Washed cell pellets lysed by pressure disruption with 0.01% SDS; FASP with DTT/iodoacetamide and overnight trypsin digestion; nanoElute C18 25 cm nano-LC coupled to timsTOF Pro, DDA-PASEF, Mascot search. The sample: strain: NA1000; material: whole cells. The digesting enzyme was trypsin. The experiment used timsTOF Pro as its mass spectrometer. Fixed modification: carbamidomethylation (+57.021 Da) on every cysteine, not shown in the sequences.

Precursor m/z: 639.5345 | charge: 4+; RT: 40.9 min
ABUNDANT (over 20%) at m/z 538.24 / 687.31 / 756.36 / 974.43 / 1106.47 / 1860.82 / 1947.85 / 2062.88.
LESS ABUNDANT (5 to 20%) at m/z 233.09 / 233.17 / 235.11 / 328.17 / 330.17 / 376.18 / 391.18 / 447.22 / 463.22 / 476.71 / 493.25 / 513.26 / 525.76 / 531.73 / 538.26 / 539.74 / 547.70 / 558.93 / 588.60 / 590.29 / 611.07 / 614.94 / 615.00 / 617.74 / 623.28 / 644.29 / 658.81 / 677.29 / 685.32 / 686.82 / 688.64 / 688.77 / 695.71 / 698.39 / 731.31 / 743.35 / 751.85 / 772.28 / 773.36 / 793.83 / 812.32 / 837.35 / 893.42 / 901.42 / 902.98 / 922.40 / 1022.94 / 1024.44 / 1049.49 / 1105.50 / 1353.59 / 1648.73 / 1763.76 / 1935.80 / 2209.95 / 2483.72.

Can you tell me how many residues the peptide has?
The peptide is 22 residues long.

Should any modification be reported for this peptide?
No, there is none to report.

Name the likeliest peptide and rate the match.
MTLFDSPDFEGHEGVHAFFDEK
Assignment confidence: 0.99

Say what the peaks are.
233.09 -> b2, 328.17 -> b3-H2O, 391.18 -> y3, 447.22 -> y7++, 463.22 -> int(LFDS), 493.25 -> b4, 538.26 -> y4, 588.60 -> y15+++, 677.29 -> b6-H2O, 685.32 -> y5, 686.82 -> y12++, 756.36 -> y6, 893.42 -> y7, 922.40 -> y16-NH3++, 974.43 -> y17++, 1022.94 -> y18-H2O++, 1049.49 -> y9, 1105.50 -> y19++, 1648.73 -> y14, 1763.76 -> y15, 1860.82 -> y16, 1947.85 -> y17, 2062.88 -> y18, 2209.95 -> y19